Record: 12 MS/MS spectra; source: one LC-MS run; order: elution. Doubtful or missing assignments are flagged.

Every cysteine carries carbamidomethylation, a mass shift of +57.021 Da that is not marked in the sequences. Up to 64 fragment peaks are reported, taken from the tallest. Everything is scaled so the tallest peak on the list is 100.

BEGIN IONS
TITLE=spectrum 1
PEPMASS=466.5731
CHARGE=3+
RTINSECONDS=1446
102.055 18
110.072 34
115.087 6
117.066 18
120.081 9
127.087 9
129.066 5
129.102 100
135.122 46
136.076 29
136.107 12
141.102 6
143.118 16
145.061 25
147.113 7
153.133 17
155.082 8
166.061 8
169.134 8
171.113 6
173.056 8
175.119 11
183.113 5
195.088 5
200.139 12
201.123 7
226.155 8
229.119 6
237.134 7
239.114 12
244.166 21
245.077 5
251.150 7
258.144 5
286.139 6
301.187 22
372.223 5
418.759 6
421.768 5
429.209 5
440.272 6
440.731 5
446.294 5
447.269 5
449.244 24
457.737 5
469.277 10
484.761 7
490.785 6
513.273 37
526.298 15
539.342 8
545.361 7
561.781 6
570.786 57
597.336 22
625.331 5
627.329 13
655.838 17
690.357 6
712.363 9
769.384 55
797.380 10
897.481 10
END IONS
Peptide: SGLDGAKGDAGPAGPK
How sure: 99%
Mass error: +2.0 ppm | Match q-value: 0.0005 | Protein: Collagen alpha-1(I) chain (Col1a1, P11087) | Species: Mus musculus
Labelled peaks: y1-H2O+ (129.10), y13++ (570.79), y9+ (769.38), y12++ (513.27), b2+ (145.06), y10++ (449.24), y7+ (597.34), y3+ (301.19), y2+ (244.17), a2+ (117.07), y15++ (655.84), int. GL-CO (143.12), y6+ (526.30), y14++ (627.33), int. AK (200.14), y10+ (897.48), y5+ (469.28), int. GP-CO (127.09), y8+ (712.36), int. DG (173.06), int. GP (155.08), y2-H2O+ (226.16), int. LD-CO (201.12), y11++ (484.76), y1+ (147.11), int. LD (229.12), y13-H2O++ (561.78), int. GL (171.11), int. GLD (286.14), b3+ (258.14), int. GA (129.07), y10-NH3++ (440.73), y4+ (372.22)

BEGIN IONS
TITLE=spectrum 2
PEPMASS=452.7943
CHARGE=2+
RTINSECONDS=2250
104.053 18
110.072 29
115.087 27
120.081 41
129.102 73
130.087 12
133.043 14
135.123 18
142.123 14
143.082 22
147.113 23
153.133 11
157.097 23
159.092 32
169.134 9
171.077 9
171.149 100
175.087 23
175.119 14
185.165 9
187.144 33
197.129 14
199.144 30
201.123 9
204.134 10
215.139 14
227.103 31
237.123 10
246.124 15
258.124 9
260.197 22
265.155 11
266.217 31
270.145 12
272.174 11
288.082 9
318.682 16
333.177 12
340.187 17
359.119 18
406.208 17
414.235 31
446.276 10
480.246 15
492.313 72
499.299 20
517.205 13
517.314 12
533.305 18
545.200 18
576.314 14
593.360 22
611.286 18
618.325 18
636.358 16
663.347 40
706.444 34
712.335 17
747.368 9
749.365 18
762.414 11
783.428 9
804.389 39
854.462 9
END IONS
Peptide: VVITPEIK[Label:13C(6)]
How sure: 99%
Mass error: +0.4 ppm | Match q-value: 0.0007 | Protein: Myomesin-1 (Myom1, Q62234) | Species: Mus musculus
Labelled peaks: a2+ (171.15), y4+ (492.31), y6+ (706.44), y2+ (266.22), b2+ (199.14), y5+ (593.36), y1-H2O+ (135.12), int. PEI (340.19), y1+ (153.13)

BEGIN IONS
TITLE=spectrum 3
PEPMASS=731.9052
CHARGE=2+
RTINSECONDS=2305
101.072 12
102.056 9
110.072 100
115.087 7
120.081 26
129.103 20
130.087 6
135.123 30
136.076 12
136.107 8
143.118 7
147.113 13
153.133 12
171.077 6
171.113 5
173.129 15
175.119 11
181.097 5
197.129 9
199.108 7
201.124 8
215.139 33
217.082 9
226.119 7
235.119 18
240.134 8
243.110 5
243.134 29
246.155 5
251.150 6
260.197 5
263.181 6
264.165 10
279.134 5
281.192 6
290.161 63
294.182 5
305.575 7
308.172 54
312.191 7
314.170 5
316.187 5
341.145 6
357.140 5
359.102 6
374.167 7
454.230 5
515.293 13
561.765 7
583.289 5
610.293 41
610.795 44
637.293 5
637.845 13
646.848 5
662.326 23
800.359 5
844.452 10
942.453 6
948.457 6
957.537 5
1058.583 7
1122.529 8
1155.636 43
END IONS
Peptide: GIHPTIISESFQK[Label:13C(6)]
How sure: 99%
Mass error: +2.4 ppm | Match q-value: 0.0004 | Protein: T-complex protein 1 subunit delta (Cct4, P80315) | Species: Mus musculus
Labelled peaks: immonium H (110.07), b3-H2O+ (290.16), b3+ (308.17), y10+ (1155.64), int. TI (215.14), y1-H2O+ (135.12), immonium F (120.08), int. HP (235.12), int. IS-CO (173.13), y4+ (515.29), y11-H2O++ (637.85), immonium Q (101.07), y1+ (153.13), y2-NH3+ (264.17), y7+ (844.45), immonium E (102.06), int. TI-H2O (197.13), int. SE (217.08), int. IS (201.12), y1-NH3+ (136.11), y9+ (1058.58), a2+ (143.12), int. PTI (312.19), int. PT (199.11), y2-H2O+ (263.18), int. IH (251.15), y2+ (281.19), y11++ (646.85), b2+ (171.11), int. PTI-H2O (294.18), int. PT-H2O (181.10), y8+ (957.54)

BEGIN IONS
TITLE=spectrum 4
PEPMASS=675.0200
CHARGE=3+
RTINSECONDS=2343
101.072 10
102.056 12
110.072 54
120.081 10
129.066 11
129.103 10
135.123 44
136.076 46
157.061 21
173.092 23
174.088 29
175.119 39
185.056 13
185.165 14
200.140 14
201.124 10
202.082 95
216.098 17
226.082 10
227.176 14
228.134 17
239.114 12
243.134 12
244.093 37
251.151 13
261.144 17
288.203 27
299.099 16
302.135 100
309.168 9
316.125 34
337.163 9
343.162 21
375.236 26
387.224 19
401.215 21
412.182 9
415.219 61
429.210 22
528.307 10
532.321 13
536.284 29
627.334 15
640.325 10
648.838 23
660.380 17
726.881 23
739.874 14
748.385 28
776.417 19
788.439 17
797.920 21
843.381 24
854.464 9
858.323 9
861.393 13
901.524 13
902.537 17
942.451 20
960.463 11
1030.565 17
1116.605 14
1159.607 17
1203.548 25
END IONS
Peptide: NSNLVGAAHEELQQSR[Deamidated]IR
How sure: 90%
Mass error: +6.9 ppm | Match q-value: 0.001 | Protein: Prelamin-A/C (Lmna, P48678) | Species: Mus musculus
Labelled peaks: b2+ (202.08), immonium H (110.07), y1+ (175.12), b3+ (316.13), a2+ (174.09), y13++ (748.39), y2+ (288.20), y10++ (648.84), b4+ (429.21), y14++ (797.92), a4+ (401.22), y6+ (788.44), y8+ (1030.57), y9+ (1159.61), y5+ (660.38), int. VGA (228.13), b3-NH3+ (299.10), y13-NH3++ (739.87), b2-NH3+ (185.06), y4+ (532.32), y7+ (901.52), immonium E (102.06), immonium Q (101.07), y10-NH3++ (640.33), int. GAAH (337.16), y15++ (854.46), b4-NH3+ (412.18)

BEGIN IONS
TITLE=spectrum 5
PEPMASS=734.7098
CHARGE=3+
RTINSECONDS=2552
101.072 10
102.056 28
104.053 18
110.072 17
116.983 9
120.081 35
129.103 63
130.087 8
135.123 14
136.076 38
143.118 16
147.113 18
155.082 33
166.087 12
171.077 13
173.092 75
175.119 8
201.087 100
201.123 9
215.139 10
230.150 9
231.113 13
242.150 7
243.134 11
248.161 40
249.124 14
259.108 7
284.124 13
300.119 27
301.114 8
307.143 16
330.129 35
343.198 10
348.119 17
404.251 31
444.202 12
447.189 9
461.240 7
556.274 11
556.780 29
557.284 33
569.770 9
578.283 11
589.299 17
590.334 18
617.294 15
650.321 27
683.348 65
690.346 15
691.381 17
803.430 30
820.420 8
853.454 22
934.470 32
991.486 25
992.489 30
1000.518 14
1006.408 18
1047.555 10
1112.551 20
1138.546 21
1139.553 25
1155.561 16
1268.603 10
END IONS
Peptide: KVDPSYLMLPGESAR[Deamidated]LHCK
How sure: 85%
Also possible: another sequence or form (15%)
Mass error: +4.7 ppm | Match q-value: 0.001 | Protein: Titin (Ttn, A2ASS6) | Species: Mus musculus
Labelled peaks: y1-H2O+ (129.10), immonium Y (136.08), y4+ (557.28), b8+ (934.47), b7+ (803.43), immonium E (102.06), int. DPS (300.12), immonium M (104.05), y1+ (147.11), immonium H (110.07), y2+ (307.14), y10+ (1155.56), b6+ (690.35), int. PGE (284.12), y3+ (444.20), y10++ (578.28), b9+ (1047.56), b3+ (343.20), y10-NH3++ (569.77), y1-NH3+ (130.09), int. PSYL (461.24)

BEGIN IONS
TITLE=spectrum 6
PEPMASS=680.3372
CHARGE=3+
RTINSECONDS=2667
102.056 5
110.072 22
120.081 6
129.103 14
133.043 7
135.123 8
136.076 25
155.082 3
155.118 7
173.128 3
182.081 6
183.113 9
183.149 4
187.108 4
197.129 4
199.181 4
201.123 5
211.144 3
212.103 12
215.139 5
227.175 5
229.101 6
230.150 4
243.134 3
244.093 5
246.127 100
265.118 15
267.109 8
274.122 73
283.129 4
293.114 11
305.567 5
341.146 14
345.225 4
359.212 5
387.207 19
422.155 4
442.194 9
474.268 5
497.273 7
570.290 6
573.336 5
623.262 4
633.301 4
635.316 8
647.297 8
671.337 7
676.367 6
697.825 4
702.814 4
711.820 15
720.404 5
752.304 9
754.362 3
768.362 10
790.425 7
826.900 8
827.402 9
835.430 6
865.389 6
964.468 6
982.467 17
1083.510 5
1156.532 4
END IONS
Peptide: CIIPNETKTPGAMEHELV
How sure: 45%
Also possible: CLIPNETKTPGAMEHELV (45%); another sequence or form (10%)
Labelled peaks (first sequence): a2+ (246.13), b2+ (274.12), immonium H (110.07), b3+ (387.21), y9+ (982.47), int. PNE (341.15), int. PN (212.10), y15++ isotope (827.40), int. PNET (442.19), y15++ (826.90), int. EH (267.11), int. PNETKT (671.34), y4+ (497.27), a1+ (133.04), int. PNETK (570.29), int. II (227.18), int. EL-CO (215.14), immonium E (102.06), y10+ (1083.51), int. NE (244.09), a3+ (359.21), int. II-CO (199.18), int. PGAMEH (623.26), int. IP-CO (183.15), int. TK (230.15), int. PG (155.08), int. EL (243.13), int. IP (211.14)

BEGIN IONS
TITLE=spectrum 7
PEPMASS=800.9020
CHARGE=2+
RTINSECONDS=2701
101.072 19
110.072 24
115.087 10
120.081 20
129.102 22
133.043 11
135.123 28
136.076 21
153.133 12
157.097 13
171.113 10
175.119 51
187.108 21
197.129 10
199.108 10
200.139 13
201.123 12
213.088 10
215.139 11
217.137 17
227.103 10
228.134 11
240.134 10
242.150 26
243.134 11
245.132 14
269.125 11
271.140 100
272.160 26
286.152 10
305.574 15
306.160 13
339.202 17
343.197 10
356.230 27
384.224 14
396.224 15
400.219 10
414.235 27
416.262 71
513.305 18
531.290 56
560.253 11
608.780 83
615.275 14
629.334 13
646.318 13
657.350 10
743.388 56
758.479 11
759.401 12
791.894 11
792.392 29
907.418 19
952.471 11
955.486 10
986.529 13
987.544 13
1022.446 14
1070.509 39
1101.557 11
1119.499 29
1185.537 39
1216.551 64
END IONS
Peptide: DVERDNLIDDLQR
How sure: 99%
Mass error: +2.6 ppm | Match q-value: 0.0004 | Protein: Desmin (Des, P31001) | Species: Mus musculus
Labelled peaks: y3+ (416.26), y12++ (743.39), y4+ (531.29), y1+ (175.12), b9+ (1070.51), b10+ (1185.54), p-NH3++ (792.39), a2+ (187.11), immonium Q (101.07), b5+ (615.28), y5+ (646.32), y10++ (629.33), y8+ (986.53), y6+ (759.40), p-H2O++ (791.89), y9+ (1101.56), y2-NH3+ (286.15), b8+ (955.49)

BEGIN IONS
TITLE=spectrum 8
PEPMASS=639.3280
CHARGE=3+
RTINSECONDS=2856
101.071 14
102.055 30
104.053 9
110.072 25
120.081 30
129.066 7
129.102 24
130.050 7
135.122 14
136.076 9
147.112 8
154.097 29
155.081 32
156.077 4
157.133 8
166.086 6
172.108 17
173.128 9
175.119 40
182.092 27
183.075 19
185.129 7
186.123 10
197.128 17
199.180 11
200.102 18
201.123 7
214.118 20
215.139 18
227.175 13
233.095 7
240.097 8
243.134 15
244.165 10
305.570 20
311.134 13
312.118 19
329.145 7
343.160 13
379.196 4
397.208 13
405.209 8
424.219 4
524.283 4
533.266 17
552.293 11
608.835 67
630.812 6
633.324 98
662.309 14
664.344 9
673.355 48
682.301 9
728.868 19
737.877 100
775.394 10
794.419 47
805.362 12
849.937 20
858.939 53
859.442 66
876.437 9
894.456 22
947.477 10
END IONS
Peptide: QAEIEELRATLEQTER
How sure: 99%
Mass error: -1.3 ppm | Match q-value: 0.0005
Labelled peaks: y12++ (737.88), p-H2O+++ (633.32), y10++ (608.84), y14++ isotope (859.44), y14++ (858.94), y11++ (673.36), y13++ (794.42), y1+ (175.12), immonium E (102.06), b2-H2O+ (182.09), y15++ (894.46), y14-H2O++ (849.94), b2-NH3+ (183.08), b3-NH3+ (312.12), y12-H2O++ (728.87), int. TL (215.14), b2+ (200.10), int. TL-H2O (197.13), a2+ (172.11), y4+ (533.27), int. EI (243.13), a1+ (101.07), y5+ (662.31), b3-H2O+ (311.13), y9++ (552.29), y6+ (775.39), y8+ (947.48), y11-H2O++ (664.34), b6-H2O+ (682.30), y7+ (876.44), y3+ (405.21), b3+ (329.15), y6-H2O++ (379.20), b4-H2O+ (424.22)

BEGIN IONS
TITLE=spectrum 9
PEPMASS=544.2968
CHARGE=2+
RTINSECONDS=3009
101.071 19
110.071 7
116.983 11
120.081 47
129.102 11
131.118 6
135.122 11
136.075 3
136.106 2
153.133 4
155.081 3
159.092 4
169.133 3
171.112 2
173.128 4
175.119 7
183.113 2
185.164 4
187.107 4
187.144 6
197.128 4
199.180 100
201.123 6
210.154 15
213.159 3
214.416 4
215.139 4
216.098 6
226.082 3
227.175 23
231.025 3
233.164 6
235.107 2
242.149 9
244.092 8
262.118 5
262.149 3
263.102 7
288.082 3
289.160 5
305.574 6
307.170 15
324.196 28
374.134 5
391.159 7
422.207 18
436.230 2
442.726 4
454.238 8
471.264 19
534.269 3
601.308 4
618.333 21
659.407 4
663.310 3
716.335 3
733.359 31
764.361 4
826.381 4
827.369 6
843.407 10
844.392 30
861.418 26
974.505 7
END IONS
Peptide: LLQDFFNGK[Label:13C(6)]
How sure: 99%
Mass error: -1.4 ppm | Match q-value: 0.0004
Labelled peaks: a2+ (199.18), immonium F (120.08), y6+ (733.36), y7-NH3+ (844.39), y3+ (324.20), y7+ (861.42), b2+ (227.18), y5+ (618.33), y4+ (471.26), immonium Q (101.07), y7-H2O++ (422.21), y2+ (210.15), y3-NH3+ (307.17), y1-H2O+ (135.12), y7-H2O+ (843.41), int. LQ (242.15), int. QD (244.09), y4-NH3+ (454.24), int. DF (263.10), int. QDF (391.16), y8+ (974.51), int. QD-CO (216.10), int. FN (262.12), y5-NH3+ (601.31), y1+ (153.13), y6-NH3+ (716.34), y1-NH3+ (136.11), int. DF-CO (235.11)

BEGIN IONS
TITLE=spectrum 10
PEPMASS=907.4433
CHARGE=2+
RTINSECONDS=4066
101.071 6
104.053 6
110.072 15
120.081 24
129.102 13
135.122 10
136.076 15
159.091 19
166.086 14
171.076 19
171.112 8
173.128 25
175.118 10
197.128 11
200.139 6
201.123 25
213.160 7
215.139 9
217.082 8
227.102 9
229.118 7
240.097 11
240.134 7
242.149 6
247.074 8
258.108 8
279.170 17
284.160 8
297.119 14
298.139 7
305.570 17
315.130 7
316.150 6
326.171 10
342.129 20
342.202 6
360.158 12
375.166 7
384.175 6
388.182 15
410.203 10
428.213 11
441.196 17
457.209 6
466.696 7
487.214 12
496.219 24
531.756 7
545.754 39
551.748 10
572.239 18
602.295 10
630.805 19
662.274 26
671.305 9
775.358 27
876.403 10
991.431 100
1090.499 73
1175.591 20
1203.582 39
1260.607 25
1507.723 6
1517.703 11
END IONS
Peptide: RMNMEITDVLGSTSLF
How sure: 99%
Mass error: -1.6 ppm | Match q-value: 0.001 | Protein: Titin (Ttn, A2ASS6) | Species: Mus musculus
Labelled peaks: b8+ (991.43), b9+ (1090.50), b9++ (545.75), b10+ (1203.58), b6+ (775.36), b5+ (662.27), b11+ (1260.61), int. SL (201.12), int. SL-CO (173.13), b8++ (496.22), immonium F (120.08), a10+ (1175.59), b11++ (630.81), y2+ (279.17), y1+ (166.09), b8-H2O++ (487.21), b14-H2O+ (1517.70), int. IT-H2O (197.13), b10++ (602.30), b7+ (876.40), int. IT (215.14), int. TD (217.08), int. LG (171.11), int. TDV-H2O (298.14), int. VL (213.16), immonium M (104.05), int. TDV (316.15)

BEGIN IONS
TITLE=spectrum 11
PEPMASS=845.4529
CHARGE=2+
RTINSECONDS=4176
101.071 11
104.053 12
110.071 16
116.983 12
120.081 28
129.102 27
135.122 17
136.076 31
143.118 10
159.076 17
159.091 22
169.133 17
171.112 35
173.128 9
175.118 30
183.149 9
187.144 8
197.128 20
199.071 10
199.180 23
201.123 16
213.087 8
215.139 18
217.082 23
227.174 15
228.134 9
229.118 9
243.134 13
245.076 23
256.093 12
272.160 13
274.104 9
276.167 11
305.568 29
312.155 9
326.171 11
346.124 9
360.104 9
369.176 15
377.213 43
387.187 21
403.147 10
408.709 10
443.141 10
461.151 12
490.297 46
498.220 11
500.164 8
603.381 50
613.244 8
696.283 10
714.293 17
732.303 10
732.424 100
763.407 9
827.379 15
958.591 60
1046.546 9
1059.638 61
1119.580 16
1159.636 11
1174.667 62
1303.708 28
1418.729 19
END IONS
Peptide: LGTDEDTLIEILTTR
How sure: 99%
Mass error: +4.7 ppm | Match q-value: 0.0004 | Protein: Annexin A1 (Anxa1, P10107) | Species: Mus musculus
Labelled peaks: y6+ (732.42), y10+ (1174.67), y9+ (1059.64), y8+ (958.59), y5+ (603.38), y4+ (490.30), y3+ (377.21), b2+ (171.11), y1+ (175.12), y11+ (1303.71), int. LI-CO (199.18), int. TD (217.08), int. DE (245.08), b4+ (387.19), int. TL-H2O (197.13), y12+ (1418.73), int. TL (215.14), int. GT (159.08), b7-H2O+ (714.29), int. LI (227.17), b4-H2O+ (369.18), b8-H2O+ (827.38), b3+ (272.16), int. IE (243.13), int. GTD-H2O (256.09), int. TDED (461.15), y2+ (276.17), b5-H2O+ (498.22), a2+ (143.12), b7+ (732.30), int. GTDE (403.15), int. TD-H2O (199.07), int. DED (360.10), int. TDE (346.12), int. GTD (274.10), int. TL-CO (187.14), b6-H2O+ (613.24)

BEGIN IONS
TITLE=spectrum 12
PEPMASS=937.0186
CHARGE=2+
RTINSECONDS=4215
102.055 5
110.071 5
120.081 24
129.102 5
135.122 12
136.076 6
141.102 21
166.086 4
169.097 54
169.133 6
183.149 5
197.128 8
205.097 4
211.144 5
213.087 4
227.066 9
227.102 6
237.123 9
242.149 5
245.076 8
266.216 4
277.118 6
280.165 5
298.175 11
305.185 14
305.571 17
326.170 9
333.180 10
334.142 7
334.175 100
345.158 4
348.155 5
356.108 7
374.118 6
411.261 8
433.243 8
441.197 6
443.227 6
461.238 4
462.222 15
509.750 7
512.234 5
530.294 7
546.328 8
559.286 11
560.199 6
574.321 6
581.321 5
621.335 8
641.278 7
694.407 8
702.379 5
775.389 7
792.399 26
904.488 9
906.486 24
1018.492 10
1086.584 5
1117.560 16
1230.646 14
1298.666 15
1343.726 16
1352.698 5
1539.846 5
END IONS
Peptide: HIADLAGNPEVILPVPAF
How sure: 99%
Mass error: +4.3 ppm | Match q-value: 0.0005
Labelled peaks: y3+ (334.18), b8+ (792.40), immonium F (120.08), b11+ (1117.56), b13+ (1343.73), b12+ (1230.65), b11++ (559.29), b10+ (1018.49), y2+ (237.12), int. PEV (326.17), y4+ (433.24), b6+ (621.34), y5+ (530.29), b10++ (509.75), int. LAG (242.15), b15+ (1539.85), immonium H (110.07), immonium E (102.06), y1+ (166.09)

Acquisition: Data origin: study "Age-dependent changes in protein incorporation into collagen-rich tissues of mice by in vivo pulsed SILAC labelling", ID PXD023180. Sample species: Mus musculus. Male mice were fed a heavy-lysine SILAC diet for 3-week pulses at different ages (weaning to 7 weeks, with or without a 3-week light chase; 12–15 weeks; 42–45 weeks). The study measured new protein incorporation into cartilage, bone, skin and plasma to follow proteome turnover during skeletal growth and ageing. Conditions of this sample: treatment: pulsed SILAC heavy lysine diet. Proteins were cut into peptides with trypsin. Spectra were acquired by HCD fragmentation.